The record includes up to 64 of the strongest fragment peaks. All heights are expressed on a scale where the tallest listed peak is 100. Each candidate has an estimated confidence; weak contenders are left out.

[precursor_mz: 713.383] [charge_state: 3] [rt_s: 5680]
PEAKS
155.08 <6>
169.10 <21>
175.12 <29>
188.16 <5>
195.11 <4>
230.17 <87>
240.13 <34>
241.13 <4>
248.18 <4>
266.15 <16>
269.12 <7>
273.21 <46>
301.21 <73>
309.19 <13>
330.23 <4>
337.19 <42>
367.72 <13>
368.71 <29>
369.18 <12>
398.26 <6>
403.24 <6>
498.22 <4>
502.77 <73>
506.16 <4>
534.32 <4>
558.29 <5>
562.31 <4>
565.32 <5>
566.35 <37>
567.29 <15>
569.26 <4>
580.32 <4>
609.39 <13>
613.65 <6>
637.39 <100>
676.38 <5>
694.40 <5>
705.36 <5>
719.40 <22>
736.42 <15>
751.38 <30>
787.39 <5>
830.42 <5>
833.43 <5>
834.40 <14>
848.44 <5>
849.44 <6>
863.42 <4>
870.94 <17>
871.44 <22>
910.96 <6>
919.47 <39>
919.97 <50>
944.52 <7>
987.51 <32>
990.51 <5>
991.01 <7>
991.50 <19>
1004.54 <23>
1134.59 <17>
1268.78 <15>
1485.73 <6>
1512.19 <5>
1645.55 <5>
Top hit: (tmt)-APPAAPAAEEPGNPGGPPRR (0.90)
Calculated monoisotopic mass: 2137.1231 Da | Intensity explained: 83% | Bond coverage: 8 of 19 | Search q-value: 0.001 | From protein: Isoform 2 of NHS-like protein 3 (NHSL3, Q9P206-2) | Residues: 5-24 | Protein's organism: Homo sapiens | Observed mass: 2137.127 Da | Order not shown by the fragments: P3-A4, P6-E9, P11-N13, P14-R19
Peaks accounted for:
m/z 637.39: b5
m/z 230.17: whole tag
m/z 502.77: y10++
m/z 301.21: b1
m/z 919.97: y19++ isotope
m/z 273.21: a1
m/z 337.19: internal-PPAA
m/z 919.47: y19++
m/z 566.35: b4
m/z 240.13: internal-PAA
m/z 987.51: y10-NH3
m/z 751.38: y15++
m/z 175.12: y1
m/z 368.71: y7++
m/z 1004.54: y10
m/z 719.40: y7-NH3
m/z 871.44: y18++ isotope
m/z 169.10: internal-PA
m/z 1134.59: b10
m/z 870.94: y18++
m/z 266.15: internal-PPA
m/z 567.29: y11++
m/z 736.42: y7
m/z 609.39: a5
m/z 369.18: internal-PAAE
m/z 269.12: internal-PGN
m/z 398.26: b2
m/z 910.96: y19-NH3++
m/z 155.08: internal-PG
m/z 565.32: y5-NH3
m/z 558.29: y11-H2O++
m/z 833.43: y8-NH3
m/z 195.11: internal-PP
m/z 562.31: internal-PGGPPR
m/z 498.22: internal-PAAEE

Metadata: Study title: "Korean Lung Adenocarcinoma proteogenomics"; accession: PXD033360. In terms of species, the sample is from Homo sapiens. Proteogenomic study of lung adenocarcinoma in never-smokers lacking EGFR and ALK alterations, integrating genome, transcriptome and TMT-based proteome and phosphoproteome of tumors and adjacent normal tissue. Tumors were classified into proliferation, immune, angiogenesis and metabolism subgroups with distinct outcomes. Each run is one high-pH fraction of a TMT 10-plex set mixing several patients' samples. Experimental condition: material: lung tissue; clinical group: never-smoker lung adenocarcinoma without EGFR or ALK alteration; extract: tryptic peptides, high-pH reversed-phase fraction, global proteome; fraction: 22. Digestion: trypsin. Fragmentation: HCD; instrument: Q Exactive.